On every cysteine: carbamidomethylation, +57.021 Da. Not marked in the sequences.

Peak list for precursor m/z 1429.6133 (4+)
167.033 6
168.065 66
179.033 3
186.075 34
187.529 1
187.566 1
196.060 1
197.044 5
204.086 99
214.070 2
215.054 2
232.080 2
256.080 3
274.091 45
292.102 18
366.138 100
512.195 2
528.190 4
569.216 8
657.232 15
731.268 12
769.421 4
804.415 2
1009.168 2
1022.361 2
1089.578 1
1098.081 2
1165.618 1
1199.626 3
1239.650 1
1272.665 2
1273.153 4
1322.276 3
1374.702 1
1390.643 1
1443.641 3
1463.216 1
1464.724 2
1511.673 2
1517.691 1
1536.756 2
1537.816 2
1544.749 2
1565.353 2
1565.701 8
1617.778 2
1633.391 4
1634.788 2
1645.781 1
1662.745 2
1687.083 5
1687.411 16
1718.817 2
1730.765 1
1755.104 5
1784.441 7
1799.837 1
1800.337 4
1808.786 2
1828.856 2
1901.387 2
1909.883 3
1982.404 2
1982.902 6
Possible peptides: not identified
Precursor neutral mass: 5714.424 Da

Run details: The protease here was trypsin. The fragments were produced by HCD.